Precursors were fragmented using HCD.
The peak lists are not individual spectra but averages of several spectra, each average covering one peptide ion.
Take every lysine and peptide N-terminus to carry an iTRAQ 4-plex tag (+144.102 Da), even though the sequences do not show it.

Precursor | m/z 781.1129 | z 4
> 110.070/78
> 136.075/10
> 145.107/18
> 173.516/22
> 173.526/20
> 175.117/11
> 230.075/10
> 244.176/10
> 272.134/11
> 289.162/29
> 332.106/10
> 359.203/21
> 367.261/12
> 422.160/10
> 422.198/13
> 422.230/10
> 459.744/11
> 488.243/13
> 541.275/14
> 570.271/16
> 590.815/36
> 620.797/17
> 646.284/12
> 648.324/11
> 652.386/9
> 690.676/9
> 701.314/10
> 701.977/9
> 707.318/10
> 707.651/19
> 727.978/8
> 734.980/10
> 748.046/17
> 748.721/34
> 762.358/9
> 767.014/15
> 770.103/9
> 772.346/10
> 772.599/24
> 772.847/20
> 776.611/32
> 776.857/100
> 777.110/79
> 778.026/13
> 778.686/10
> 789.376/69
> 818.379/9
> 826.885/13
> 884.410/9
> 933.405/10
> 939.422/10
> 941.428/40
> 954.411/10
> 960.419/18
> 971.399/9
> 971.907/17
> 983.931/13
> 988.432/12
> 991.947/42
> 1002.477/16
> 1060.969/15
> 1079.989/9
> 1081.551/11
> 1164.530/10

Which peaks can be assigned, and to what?
110.070 -> immonium H, 136.075 -> immonium Y, 145.107 -> intact tag, 175.117 -> y1, 230.075 -> internal-ND, 244.176 -> b1, 272.134 -> y2-NH3, 289.162 -> y2, 332.106 -> internal-DES, 359.203 -> b2, 459.744 -> y6 2+, 488.243 -> b3, 541.275 -> y7 2+, 570.271 -> b9 2+, 590.815 -> y8 2+, 620.797 -> b10 2+, 646.284 -> y5, 648.324 -> y9 2+, 707.318 -> y16 3+, 707.651 -> y16 3+ iso1, 762.358 -> y11 2+, 776.611 -> precursor-H2O 4+, 776.857 -> precursor-NH3 4+, 777.110 -> precursor-NH3 4+ iso1, 789.376 -> b6, 818.379 -> y12-NH3 2+, 826.885 -> y12 2+, 884.410 -> y13 2+, 941.428 -> y14 2+, 971.399 -> b16 2+, 971.907 -> b16 2+ iso1, 991.947 -> y15 2+, 1002.477 -> b8, 1081.551 -> y7

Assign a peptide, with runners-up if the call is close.
VDESVDVNHTNDENNDVYKNNENR (confidence 0.99)